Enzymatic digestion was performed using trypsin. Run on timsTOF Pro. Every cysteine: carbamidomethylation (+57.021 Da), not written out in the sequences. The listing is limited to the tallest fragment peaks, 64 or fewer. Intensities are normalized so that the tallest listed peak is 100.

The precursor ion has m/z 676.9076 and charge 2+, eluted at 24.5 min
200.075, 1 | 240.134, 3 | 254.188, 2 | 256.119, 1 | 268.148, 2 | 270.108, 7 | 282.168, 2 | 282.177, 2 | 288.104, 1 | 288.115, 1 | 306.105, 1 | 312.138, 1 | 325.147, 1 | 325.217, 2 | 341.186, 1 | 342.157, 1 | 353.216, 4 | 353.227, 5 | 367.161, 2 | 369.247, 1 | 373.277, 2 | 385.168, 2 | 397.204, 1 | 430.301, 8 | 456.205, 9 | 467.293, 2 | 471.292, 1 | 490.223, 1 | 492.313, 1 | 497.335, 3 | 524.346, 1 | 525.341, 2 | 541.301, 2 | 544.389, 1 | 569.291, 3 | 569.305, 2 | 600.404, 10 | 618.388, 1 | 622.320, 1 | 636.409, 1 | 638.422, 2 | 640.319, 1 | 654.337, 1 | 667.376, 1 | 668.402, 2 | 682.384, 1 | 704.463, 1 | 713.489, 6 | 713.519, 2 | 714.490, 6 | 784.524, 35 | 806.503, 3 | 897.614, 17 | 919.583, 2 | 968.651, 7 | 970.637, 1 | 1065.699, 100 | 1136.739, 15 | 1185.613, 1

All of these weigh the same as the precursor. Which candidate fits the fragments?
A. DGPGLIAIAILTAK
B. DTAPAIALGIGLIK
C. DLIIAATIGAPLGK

B; DTAPAIALGIGLIK.

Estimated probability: 0.99
Assignments: [(240.13, "int APA"), (270.11, "b3-H2O"), (282.18, "int PAI"), (288.12, "b3"), (353.22, "int APAI"), (367.16, "b4-H2O"), (369.25, "int AIAL"), (373.28, "y3"), (385.17, "b4"), (430.30, "y4"), (456.21, "b5"), (569.29, "b6"), (600.40, "y6"), (622.32, "b7-H2O"), (640.32, "b7"), (668.40, "prec-NH3^2"), (713.49, "y7"), (784.52, "y8"), (897.61, "y9"), (968.65, "y10"), (1065.70, "y11"), (1136.74, "y12")]